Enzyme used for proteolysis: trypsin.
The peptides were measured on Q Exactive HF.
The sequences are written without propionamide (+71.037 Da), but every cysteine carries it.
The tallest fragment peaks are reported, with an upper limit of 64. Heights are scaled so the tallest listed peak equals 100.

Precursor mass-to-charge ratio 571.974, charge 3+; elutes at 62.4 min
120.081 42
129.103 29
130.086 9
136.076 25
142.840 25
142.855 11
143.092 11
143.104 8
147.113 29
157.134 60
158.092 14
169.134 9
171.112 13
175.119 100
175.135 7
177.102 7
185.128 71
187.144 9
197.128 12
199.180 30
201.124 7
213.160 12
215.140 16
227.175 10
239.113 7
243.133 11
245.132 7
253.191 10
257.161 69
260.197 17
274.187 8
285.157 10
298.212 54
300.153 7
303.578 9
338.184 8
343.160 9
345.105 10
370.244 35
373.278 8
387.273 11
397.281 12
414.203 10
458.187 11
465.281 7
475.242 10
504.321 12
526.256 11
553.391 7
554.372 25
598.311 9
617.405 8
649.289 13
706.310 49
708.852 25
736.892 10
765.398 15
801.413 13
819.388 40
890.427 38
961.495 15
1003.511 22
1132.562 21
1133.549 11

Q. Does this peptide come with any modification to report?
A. Negative.

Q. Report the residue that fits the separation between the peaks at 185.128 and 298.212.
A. The gap is 113.084, which matches leucine or isoleucine (L/I), residue mass 113.084.

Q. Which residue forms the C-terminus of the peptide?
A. Arginine, R.

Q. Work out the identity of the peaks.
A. 175.12: y1+, 338.18: y2+, 475.24: y3+, 649.29: y4+, 706.31: y5+, 819.39: y6+, 890.43: y7+, 1003.51: y8+, 1132.56: y9+, 708.85: y13++, 765.40: y14++, 185.13: b2+, 298.21: b3+, 158.09: y1-NH3+, 157.13: a2+, 171.11: internal LG, 215.14: internal LE-CO, 243.13: internal LE, 285.16: internal LGGG, 300.15: internal GLE, 136.08: immonium Y

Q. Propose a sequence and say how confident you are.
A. LALGGGLELALGCHYR
P(correct): 99%
Likely also present: IITHPNFNGNTLDNDIMLIK, 4+, precursor 571.55. Ions: 147.11: y1+, 227.18: b2+, 260.20: y2+, 373.28: y3+, 465.28: b4+, 504.32: y4+, 617.41: y5+, 961.50: y8+